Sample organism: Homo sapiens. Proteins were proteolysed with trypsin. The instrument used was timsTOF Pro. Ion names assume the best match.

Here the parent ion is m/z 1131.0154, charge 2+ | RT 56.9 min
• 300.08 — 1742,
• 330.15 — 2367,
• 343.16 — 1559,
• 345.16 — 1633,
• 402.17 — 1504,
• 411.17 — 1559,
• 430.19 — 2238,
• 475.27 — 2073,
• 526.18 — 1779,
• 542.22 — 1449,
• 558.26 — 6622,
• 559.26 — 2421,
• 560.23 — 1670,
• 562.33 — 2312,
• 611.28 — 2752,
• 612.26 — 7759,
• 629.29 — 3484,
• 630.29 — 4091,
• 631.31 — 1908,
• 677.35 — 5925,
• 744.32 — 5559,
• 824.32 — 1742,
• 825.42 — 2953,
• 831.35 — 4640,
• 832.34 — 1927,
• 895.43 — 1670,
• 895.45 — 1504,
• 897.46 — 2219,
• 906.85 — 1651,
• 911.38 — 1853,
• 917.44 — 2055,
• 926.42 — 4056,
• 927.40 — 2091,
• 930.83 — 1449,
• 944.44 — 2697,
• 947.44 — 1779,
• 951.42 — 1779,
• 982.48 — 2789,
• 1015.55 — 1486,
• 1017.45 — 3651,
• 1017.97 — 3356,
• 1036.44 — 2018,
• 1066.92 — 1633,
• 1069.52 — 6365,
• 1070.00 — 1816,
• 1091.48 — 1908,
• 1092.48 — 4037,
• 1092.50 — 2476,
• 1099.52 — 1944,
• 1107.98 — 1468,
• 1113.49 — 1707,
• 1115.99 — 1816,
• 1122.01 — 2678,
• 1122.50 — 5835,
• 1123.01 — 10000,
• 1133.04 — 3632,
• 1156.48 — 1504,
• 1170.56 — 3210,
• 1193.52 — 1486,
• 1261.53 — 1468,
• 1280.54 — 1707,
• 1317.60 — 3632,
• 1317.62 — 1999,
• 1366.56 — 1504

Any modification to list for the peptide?
Yes. Modification entry: oxidation on M10.

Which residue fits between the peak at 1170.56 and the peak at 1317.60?
The interval measures 147.04 and matches methionine (M) with oxidation, residue mass 147.04.

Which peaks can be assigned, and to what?
562.33	y5
677.35	y6
895.45	y8
982.48	y9
1069.52	y10
1170.56	y11
1317.60	y12
343.16	b3
430.19	b4
558.26	b5
629.29	b6
744.32	b7
831.35	b8
944.44	b9
1091.48	b10
1366.56	b13
951.42	y18-17(2+)
611.28	b6-18
612.26	b6-17
926.42	b9-18
927.40	b9-17
1261.53	b12-18
1122.01	prec-18(2+)
1122.50	prec-17(2+)
1123.01	prec-17(2+)+i

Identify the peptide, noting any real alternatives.
DLNSQADSLM[Oxidation]TSSAFDTSQVK 0.99

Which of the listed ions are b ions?
b3, b4, b5, b6, b7, b8, b9, b10 and b13.